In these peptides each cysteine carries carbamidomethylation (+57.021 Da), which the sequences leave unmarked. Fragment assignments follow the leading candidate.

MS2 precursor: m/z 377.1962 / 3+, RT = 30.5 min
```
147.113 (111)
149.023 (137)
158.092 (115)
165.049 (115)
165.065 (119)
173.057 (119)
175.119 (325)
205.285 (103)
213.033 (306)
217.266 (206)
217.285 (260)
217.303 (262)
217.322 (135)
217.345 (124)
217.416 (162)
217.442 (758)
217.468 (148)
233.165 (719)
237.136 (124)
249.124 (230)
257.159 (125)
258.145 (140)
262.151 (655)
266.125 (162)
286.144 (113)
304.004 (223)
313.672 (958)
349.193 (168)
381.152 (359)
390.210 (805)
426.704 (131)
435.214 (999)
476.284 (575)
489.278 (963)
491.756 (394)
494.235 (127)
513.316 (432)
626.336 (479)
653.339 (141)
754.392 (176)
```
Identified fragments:
* 175.12 = y1 +R
* 390.21 = y3 +SQ
* 489.28 = y4 +V
* 626.34 = y5 +H
* 313.67 = y5++
* 349.19 = y6++ +A
* 754.39 = y7 +G
* 435.21 = y8++ +D
* 491.76 = y9++ +L
* 158.09 = y1-NH3
* 426.70 = y8-NH3++
* 233.17 = a2
* 173.06 = int. DG
* 237.14 = int. HV
* 266.13 = int. GAH
* 381.15 = int. DGAH
Ranked matches:
1) FLDGAHVSQR, 0.99
PTMs: none
Error: -0.7 ppm
Species: Danio rerio
Residues whose order the peaks leave open: S8-Q9

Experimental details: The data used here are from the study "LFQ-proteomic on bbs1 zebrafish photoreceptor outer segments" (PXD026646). This one is from Danio rerio. Experimental condition: material: photoreceptor outer segments (retina); genotype: bbs1 knockout; time: adult, 5 months; extract: sucrose gradient enriched outer segments. The peptides come from proteins digested with trypsin. The instrument in this experiment was Q Exactive HF; ions were fragmented by HCD.